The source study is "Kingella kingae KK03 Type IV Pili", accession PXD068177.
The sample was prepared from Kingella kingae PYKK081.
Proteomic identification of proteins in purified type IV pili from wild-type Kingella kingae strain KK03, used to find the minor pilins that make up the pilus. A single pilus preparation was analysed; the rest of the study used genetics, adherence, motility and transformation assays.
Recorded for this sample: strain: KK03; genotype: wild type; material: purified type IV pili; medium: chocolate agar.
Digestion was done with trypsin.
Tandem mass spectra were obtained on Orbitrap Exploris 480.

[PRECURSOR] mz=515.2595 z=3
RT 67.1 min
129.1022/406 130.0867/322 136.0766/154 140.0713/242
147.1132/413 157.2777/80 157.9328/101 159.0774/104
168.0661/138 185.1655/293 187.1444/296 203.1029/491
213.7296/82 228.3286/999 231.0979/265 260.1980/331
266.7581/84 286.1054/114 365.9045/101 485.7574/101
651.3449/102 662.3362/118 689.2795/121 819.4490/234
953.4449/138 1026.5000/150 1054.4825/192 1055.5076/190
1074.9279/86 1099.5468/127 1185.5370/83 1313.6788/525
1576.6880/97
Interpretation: TETLEYRDFELK
Confidence: 0.99
Mass error: +0.1 ppm | Share of listed intensity explained: 44% | Observed mass: 1542.757 Da | Order not fixed by the main ion series: T1-E2, T3-L4, Y6-R7, D8-E10
Peak labels:
mz,ion
129.1022,y1-18
130.0867,y1-17
136.0766,imm Y
147.1132,y1
203.1029,a2
231.0979,b2
260.1980,y2
485.7574,y7^2
651.3449,y5
1099.5468,y8
1313.6788,y10